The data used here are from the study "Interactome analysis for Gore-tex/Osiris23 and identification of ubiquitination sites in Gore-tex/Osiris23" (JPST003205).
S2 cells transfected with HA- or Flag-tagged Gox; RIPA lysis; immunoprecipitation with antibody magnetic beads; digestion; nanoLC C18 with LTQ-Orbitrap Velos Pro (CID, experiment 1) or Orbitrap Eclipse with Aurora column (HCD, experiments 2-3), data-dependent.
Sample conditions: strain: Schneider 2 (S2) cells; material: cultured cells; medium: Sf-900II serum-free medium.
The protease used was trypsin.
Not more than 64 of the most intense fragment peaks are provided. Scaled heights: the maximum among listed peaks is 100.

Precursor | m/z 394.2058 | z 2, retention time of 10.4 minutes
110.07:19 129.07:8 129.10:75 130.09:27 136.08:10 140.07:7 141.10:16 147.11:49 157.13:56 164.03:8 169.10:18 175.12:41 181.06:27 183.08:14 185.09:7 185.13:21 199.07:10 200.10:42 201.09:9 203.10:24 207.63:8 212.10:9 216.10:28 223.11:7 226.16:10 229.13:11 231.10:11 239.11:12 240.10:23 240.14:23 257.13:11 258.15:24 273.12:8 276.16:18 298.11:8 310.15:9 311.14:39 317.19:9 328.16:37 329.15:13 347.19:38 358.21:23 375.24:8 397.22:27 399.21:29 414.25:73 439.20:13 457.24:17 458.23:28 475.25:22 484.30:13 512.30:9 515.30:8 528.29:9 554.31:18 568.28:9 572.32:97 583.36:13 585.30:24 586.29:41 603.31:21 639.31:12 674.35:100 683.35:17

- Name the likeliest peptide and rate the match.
  * SQGTPAAR [99%]

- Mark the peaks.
  y1 (175.12) | b2-NH3 (199.07) | y4^2 (207.63) | b2 (216.10) | y2-NH3 (229.13) | internal PAA (240.14) | b3 (273.12) | y3 (317.19) | y4-NH3 (397.22) | y4 (414.25) | y5 (515.30) | y6-H2O (554.31) | y6 (572.32) | y7-NH3 (683.35)

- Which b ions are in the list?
  b2 and b3.

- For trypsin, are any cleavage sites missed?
  The peptide contains none.